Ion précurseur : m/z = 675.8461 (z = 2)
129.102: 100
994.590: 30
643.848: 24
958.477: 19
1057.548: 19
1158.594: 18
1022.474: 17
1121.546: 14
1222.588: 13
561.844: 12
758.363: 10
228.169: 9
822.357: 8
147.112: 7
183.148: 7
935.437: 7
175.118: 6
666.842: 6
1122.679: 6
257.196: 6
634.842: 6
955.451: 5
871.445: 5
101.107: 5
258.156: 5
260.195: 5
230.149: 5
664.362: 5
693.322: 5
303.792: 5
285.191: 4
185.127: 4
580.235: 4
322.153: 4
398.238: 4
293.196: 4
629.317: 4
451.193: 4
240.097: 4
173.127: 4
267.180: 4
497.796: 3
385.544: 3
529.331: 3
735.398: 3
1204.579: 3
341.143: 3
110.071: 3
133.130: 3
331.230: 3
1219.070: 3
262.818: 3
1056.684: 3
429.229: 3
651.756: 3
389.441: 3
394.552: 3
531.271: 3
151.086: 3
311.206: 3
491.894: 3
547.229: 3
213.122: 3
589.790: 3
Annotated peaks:
m/z 101.107: a1
m/z 175.118: y1
m/z 213.122: b2-NH3
m/z 230.149: b2
m/z 258.156: y2-CH4SO
m/z 311.206: b3-H2O
m/z 322.153: y2
m/z 398.238: b4-H2O
m/z 429.229: VSLE internal
m/z 451.193: y3
m/z 529.331: b5
m/z 580.235: y4
m/z 629.317: y5-CH4SO
m/z 643.848: p-CH4SO²⁺
m/z 666.842: p-H2O²⁺
m/z 693.322: y5
m/z 758.363: y6-CH4SO
m/z 822.357: y6
m/z 871.445: y7-CH4SO
m/z 935.437: y7
m/z 958.477: y8-CH4SO
m/z 1022.474: y8
m/z 1057.548: y9-CH4SO
m/z 1121.546: y9
m/z 1158.594: y10-CH4SO
m/z 1204.579: y10-H2O
m/z 1222.588: y10
Shortlist:
* KTVSLEIEEM(ox)R (90%)
Elemental formula: C56H99N15O21S
Precursor error: -6.2 ppm
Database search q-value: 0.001
Measured neutral mass: 1349.678 Da

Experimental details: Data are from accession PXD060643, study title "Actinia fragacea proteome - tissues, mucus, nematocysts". Sample species: Actinia fragacea. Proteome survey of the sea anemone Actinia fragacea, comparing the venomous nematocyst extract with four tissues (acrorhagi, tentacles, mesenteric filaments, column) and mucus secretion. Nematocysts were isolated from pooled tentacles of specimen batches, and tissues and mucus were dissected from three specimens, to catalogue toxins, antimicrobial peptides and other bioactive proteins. Conditions of this sample: extract: SDT buffer protein extract, trypsin digest. The peptides result from digestion with trypsin. Recorded on Q Exactive HF.